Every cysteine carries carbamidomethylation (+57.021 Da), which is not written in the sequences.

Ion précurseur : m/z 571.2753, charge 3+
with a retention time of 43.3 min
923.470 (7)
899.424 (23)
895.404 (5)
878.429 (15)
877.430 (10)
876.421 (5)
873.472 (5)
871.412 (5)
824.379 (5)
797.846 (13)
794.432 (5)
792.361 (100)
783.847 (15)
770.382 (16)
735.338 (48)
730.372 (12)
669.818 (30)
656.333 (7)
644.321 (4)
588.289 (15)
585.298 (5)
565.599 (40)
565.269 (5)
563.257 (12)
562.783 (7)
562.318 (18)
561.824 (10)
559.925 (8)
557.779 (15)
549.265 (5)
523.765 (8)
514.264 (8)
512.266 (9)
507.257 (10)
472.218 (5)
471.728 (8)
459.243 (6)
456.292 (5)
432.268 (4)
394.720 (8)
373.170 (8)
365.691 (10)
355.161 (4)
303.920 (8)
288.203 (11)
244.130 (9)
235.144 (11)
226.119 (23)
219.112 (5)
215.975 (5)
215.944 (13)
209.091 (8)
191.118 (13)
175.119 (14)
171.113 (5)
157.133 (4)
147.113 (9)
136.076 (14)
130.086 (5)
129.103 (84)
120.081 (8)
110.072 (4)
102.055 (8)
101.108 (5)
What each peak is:
- a1+, 101.11
- immonium E, 102.06
- immonium Y, 136.08
- y1+, 175.12
- b2-NH3+, 226.12
- y6++, 394.72
- y3+, 432.27
- y7++, 459.24
- y8++, 523.77
- parent-H2O+++, 565.27
- parent-NH3+++, 565.60
- y9++, 588.29
- y10++, 669.82
- y11++, 735.34
- y12-NH3++, 783.85
- y12++, 792.36
Rank 1: KNMYEEEINETRR, 99%
Modified residues: none | Error: +2.6 ppm | Cleavages seen: 9 of 12 | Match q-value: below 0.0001 | Observed mass: 1710.804 Da | Order not shown by the fragments: I8-E10, T11-R12

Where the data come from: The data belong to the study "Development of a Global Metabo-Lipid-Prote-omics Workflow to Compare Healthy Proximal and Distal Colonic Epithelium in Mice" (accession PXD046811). Derived from Mus musculus. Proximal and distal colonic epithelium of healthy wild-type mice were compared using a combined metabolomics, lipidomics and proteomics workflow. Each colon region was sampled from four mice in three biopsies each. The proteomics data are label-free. Experimental condition: genotype: wild type; health: healthy. The digest was prepared with trypsin. Instrument: Q Exactive HF-X, HCD.